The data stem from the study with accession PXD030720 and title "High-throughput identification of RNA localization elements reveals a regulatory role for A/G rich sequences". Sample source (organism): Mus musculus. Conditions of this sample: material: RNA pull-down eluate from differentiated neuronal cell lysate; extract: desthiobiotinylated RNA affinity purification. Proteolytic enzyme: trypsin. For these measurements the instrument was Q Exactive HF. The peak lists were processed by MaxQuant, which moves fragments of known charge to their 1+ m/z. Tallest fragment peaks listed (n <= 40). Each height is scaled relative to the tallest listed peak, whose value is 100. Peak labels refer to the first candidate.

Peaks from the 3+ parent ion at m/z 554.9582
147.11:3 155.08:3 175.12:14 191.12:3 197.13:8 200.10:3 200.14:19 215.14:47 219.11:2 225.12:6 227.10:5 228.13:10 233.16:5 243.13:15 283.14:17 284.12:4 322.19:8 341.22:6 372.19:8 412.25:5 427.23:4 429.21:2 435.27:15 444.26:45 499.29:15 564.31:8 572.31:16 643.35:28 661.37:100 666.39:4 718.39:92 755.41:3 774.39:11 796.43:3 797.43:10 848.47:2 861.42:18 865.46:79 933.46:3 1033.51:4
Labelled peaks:
* 444.26 = y4
* 643.35 = y6
* 200.14 = a2
* 861.42 = y8
* 572.31 = y5
* 175.12 = y1
* 774.39 = y7
* 228.13 = b2
* 341.22 = b3
* 412.25 = b4
* 1033.51 = y10
* 427.23 = y4-NH3
Candidate peptides:
1. NLLAFATASMAQPATR (very strong)
Elemental formula: C72H119N21O22S | Share of listed intensity explained: 27% | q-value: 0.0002 | Protein: Ribonuclease P protein subunit p25 (Rpp25, Q91WE3) | Position in protein: 48-63 | Taxon: Mus musculus | Order not fixed by the main ion series: N1-L2, F5-A6, T7-A8, P13-T15